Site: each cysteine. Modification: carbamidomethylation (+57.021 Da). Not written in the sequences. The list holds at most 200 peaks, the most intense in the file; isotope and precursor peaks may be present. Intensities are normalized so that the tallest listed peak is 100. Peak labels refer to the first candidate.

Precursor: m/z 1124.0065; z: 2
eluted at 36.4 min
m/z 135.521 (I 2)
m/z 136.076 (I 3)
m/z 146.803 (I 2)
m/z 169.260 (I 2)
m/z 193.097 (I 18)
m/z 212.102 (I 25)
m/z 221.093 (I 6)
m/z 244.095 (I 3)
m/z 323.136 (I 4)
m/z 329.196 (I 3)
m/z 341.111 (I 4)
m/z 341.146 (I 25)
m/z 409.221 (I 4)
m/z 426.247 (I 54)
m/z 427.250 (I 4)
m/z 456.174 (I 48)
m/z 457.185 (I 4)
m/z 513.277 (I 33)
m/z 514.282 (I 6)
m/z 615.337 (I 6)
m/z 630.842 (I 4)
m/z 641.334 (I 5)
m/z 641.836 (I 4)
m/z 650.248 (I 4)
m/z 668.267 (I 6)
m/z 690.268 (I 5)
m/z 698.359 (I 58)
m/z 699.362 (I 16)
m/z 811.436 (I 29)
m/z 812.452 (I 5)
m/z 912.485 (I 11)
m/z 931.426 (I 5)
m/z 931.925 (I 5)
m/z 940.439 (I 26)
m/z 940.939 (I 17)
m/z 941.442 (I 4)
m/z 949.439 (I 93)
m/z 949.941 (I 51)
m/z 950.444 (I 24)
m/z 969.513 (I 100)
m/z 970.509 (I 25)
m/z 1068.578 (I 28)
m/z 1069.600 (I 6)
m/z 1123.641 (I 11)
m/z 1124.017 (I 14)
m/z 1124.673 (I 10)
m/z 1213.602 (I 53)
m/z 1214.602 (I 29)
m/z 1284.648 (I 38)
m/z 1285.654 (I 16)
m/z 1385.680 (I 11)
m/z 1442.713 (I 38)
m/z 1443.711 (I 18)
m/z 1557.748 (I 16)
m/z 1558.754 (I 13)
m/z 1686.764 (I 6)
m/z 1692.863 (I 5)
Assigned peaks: imm Y at 136.076, internal PN at 212.102, internal NE at 244.095, internal EPN-18 at 323.136, y3 at 329.196, internal EPN at 341.146, y4-17 at 409.221, y4 at 426.247, y4 isotope at 427.250, internal PNED at 456.174, y5 at 513.277, y5 isotope at 514.282, y6 at 641.334, y7 at 698.359, y7 isotope at 699.362, y8 at 811.436, y9 at 912.485, y10 at 969.513, y10 isotope at 970.509, y11 at 1068.578
Top candidate: [Acetyl]-YEPNEDGTACVGTLGQSPGPR, 0.90
Modified residues: acetylation on the N-terminus; Molecular formula: C93H143N27O36S; Theoretical neutral mass: 2245.9910 Da; Intensity explained: 45%; Cleavages seen: 9 of 20; Taxon: Homo sapiens

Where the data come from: organism=Homo sapiens. Precursors were fragmented using HCD.